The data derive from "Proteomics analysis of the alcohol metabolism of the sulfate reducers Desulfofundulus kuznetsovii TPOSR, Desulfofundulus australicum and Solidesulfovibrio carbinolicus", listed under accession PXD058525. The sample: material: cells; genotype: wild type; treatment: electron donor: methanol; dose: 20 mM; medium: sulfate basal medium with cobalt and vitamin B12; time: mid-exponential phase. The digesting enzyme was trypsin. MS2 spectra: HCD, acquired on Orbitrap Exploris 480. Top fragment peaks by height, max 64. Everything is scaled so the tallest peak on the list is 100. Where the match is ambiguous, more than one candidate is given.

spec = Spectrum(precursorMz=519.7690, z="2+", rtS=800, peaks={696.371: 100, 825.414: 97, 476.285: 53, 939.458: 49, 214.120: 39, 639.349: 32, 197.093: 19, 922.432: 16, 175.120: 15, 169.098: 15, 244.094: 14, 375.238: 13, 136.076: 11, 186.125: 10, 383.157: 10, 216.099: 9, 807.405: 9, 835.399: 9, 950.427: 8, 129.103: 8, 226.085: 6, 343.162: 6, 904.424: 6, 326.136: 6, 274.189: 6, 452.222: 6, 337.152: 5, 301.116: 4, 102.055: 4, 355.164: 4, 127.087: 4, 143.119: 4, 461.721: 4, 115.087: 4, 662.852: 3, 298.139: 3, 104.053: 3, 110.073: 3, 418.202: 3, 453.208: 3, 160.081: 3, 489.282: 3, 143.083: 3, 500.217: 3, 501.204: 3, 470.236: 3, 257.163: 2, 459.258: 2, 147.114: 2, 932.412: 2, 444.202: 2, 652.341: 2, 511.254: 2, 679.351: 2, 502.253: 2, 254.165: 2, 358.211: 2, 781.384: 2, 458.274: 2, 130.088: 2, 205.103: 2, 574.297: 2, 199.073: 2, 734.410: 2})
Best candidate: VNEGYTTVR (high, 99%)
Modifications: none | Formula: C44H71N13O16 | Explained intensity: 81% | Bonds covered: 8 of 8 | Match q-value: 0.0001
Peak assignments:
175.120,y1
274.189,y2
375.238,y3
476.285,y4
639.349,y5
696.371,y6
825.414,y7
939.458,y8
470.236,y8²⁺
214.120,b2
343.162,b3
257.163,y2-NH3
358.211,y3-NH3
458.274,y4-H2O
459.258,y4-NH3
679.351,y6-NH3
807.405,y7-H2O
922.432,y8-NH3
461.721,y8-NH3²⁺
197.093,b2-NH3
326.136,b3-NH3
383.157,b4-NH3
186.125,a2
511.254,precursor-NH3²⁺
216.099,int. NE-CO
226.085,int. NE-H2O
244.094,int. NE
301.116,int. NEG
102.055,E immonium
136.076,Y immonium